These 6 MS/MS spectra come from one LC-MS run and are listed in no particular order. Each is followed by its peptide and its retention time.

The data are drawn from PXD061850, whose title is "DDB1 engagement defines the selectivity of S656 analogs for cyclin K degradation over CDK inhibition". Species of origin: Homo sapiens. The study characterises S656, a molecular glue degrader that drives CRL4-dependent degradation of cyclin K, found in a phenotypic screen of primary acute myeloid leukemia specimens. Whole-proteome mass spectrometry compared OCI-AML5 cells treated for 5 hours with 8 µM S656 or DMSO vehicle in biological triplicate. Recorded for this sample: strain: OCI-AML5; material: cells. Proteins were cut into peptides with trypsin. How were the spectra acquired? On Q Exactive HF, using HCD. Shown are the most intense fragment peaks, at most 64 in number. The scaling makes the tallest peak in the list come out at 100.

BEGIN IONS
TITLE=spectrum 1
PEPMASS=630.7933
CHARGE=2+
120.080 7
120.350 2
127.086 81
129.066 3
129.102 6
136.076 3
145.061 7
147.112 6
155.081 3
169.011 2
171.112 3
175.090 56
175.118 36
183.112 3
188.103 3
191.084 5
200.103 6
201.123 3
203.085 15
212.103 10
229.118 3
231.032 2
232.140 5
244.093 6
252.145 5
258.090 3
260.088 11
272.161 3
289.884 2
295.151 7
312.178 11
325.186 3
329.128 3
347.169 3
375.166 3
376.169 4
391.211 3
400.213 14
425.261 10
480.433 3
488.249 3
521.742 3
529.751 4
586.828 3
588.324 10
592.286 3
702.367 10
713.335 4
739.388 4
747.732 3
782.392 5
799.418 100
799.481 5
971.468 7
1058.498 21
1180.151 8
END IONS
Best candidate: AMSGDPNYLHR
Conf.: 99%
Next best: none in contention
Labelled peaks:
799.418: y6
175.090: a2
175.118: y1
1058.498: y9
203.085: b2
400.213: y6^2
312.178: y2
260.088: SGD internal
702.367: y5
588.324: y4
425.261: y3
212.103: PN internal
145.061: SG internal
971.468: y8
295.151: y2-NH3
782.392: y6-NH3
529.751: y9^2
488.249: PNYL internal
375.166: PNY internal
136.076: immonium Y
329.128: b4-H2O
RT (min): 61.6

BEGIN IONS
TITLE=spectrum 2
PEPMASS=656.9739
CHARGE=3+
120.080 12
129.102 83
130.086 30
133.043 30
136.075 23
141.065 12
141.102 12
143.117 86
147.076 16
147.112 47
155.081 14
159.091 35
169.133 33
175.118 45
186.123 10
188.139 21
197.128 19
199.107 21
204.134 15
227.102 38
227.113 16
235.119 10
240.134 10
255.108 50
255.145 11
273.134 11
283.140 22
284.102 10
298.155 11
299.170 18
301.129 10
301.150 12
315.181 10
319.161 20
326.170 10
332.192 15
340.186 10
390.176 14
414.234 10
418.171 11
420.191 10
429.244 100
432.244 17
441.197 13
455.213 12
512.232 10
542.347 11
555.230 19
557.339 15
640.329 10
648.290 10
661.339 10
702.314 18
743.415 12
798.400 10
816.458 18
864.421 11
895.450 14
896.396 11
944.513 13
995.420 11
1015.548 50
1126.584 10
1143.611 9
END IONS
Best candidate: [Delta:H(2)C(2)]-NNYHPVEDAC[Carbamidomethyl]WKPGQK
Conf.: 85%
Next best: none in contention
Labelled peaks:
429.244: y4
129.102: y1-H2O
255.108: b2
147.112: y1
159.091: immonium W
133.043: immonium C(cam)
130.086: y1-NH3
136.075: immonium Y
283.140: PGQ internal
555.230: b4
227.113: a2
332.192: y3
557.339: y5
390.176: a3
441.197: PVED internal
743.415: y6
141.065: b1
418.171: b3
995.420: b8
512.232: PVEDA internal
326.170: PVE internal
RT (min): 50.4

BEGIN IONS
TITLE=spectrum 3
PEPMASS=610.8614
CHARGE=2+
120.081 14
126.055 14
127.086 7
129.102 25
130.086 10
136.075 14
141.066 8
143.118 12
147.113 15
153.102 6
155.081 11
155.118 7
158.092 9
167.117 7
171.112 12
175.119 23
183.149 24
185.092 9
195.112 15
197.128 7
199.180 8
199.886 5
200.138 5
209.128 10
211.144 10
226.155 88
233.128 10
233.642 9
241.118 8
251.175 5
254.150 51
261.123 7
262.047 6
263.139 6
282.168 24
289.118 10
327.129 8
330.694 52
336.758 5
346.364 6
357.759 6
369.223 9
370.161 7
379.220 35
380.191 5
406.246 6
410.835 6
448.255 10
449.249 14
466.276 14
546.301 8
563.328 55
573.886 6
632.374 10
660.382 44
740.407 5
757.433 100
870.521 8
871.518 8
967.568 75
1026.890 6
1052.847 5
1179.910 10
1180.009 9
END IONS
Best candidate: [Delta:H(2)C(2)]-NLPLPPPPPPR
Conf.: 90%
Next best: none in contention
Labelled peaks:
757.433: y7
226.155: a2
967.568: y9
563.328: y5
330.694: y6^2
254.150: b2
660.382: y6
379.220: y7^2
183.149: LP-CO internal
282.168: y5^2
175.119: y1
195.112: PP internal
449.249: y4-NH3
466.276: y4
211.144: LP internal
158.092: y1-NH3
369.223: y3
546.301: y5-NH3
141.066: b1
871.518: y8 13C
870.521: y8
167.117: PP-CO internal
740.407: y7-NH3
RT (min): 69.2

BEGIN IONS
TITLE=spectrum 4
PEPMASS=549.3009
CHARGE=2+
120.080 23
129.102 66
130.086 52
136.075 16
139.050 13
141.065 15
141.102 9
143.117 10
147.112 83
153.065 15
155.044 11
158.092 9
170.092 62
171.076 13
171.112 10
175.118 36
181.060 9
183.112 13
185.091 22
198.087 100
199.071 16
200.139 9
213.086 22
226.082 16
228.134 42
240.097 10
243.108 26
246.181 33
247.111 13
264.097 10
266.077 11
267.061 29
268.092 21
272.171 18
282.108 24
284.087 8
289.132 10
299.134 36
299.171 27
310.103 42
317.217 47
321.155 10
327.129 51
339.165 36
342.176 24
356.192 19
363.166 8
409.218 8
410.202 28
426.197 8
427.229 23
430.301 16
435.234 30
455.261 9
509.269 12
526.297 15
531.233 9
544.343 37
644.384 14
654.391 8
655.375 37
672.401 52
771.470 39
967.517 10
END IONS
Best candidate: [Delta:H(2)C(2)]-NGEVQNLAVK
Conf.: 85%
Next best: none in contention
Labelled peaks:
198.087: b2
147.112: y1
129.102: y1-H2O
170.092: a2
672.401: y6
130.086: y1-NH3
327.129: b3
317.217: y3
228.134: VQ internal
310.103: b3-NH3
771.470: y7
655.375: y6-NH3
544.343: y5
299.134: a3
246.181: y2
299.171: NLA internal
243.108: QN internal
342.176: VQN internal
427.229: QNLA internal
356.192: QNL internal
430.301: y4
141.065: b1
171.112: AV internal
143.117: AV-CO internal
181.060: b2-NH3
455.261: VQNL internal
200.139: VQ-CO internal
426.197: b4
RT (min): 42.0

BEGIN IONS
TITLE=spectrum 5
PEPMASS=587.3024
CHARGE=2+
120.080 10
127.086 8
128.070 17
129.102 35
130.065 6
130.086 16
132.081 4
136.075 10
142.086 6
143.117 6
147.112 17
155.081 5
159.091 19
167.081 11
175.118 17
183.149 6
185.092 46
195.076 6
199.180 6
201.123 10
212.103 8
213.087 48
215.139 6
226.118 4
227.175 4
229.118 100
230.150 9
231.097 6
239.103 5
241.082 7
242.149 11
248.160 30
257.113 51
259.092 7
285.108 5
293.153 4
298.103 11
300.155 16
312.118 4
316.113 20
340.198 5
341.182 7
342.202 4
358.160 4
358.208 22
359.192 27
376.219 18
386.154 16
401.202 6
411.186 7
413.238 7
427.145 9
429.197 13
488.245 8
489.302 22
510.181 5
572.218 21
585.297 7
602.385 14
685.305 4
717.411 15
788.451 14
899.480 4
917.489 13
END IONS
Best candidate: [Delta:H(2)C(2)]-TEEADLLQTK
Conf.: 85%
Next best: none in contention
Labelled peaks:
229.118: a2
257.113: b2
129.102: y1-H2O
248.160: y2
359.192: y3-NH3
358.208: y3-H2O
489.302: y4
572.218: b5
316.113: EAD internal
376.219: y3
147.112: y1
128.070: b1
386.154: b3
300.155: ADL internal
130.086: y1-NH3
717.411: y6
602.385: y5
788.451: y7
429.197: EADL internal
917.489: y8
298.103: EAD-H2O internal
242.149: LQ internal
230.150: y2-H2O
241.082: EE-H2O internal
413.238: ADLL internal
259.092: EE internal
231.097: EE-CO internal
199.180: LL-CO internal
239.103: b2-H2O
899.480: y8-H2O
358.160: a3
227.175: LL internal
342.202: DLL internal
685.305: b6
RT (min): 60.2

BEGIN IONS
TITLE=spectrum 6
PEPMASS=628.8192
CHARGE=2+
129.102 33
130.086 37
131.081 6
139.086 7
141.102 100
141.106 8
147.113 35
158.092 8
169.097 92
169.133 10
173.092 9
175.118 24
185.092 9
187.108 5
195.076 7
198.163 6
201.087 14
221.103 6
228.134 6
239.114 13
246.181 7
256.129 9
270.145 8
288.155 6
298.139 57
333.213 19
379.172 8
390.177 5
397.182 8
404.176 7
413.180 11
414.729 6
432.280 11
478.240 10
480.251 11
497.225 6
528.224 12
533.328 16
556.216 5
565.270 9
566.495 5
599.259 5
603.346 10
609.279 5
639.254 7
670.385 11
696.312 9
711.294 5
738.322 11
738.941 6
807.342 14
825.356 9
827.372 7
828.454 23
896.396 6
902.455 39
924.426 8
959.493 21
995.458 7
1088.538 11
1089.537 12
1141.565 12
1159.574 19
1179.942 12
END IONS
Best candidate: PAEMGTHTVSVK
Conf.: 99%
Next best: none in contention
Labelled peaks:
141.102: a2
169.097: b2
298.139: b3
130.086: y1-NH3
147.113: y1
129.102: y1-H2O
828.454: y8
959.493: y9
1159.574: y11
333.213: y3
533.328: y5
201.087: AE internal
807.342: b8-H2O
239.114: TH internal
1089.537: y10 13C
1141.565: y11-H2O
432.280: y4
1088.538: y10
480.251: y9^2
670.385: y6
413.180: b8^2
173.092: AE-CO internal
825.356: b8
397.182: GTHT internal
924.426: b9
270.145: a3
246.181: y2
404.176: b8-H2O^2
497.225: b10-H2O^2
414.729: y8^2
221.103: TH-H2O internal
288.155: TVS internal
187.108: VS internal
RT (min): 58.0